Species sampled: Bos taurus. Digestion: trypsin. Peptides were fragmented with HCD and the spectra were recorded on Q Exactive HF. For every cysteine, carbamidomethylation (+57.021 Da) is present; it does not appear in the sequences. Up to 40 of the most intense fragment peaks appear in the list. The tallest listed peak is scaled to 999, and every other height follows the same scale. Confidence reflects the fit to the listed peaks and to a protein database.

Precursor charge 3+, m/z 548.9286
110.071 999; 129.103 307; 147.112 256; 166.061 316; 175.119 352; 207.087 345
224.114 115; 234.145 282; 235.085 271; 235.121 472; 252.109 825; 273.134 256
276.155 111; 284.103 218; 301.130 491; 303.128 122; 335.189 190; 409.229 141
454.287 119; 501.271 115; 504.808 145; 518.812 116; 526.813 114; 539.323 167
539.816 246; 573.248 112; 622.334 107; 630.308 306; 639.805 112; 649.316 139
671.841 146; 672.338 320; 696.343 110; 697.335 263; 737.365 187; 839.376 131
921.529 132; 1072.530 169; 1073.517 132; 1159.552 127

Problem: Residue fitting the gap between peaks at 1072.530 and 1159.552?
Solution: Measured gap 87.022 versus residue mass 87.032: a match to serine (S).

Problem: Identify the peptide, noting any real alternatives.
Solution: {"HNPHSPTHDSSITSK": 0.99}

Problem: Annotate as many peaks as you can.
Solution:
y_1 147.11
y_2 234.15
y_3 335.19
y_6 622.33
y_7 737.37
y_10 1072.53
y_11 1159.55
y_13(2+) 697.34
b_2 252.11
b_5 573.25
y_1-18 129.10
y_12-18(2+) 639.81
b_2-17 235.09
a_2 224.11
H immonium 110.07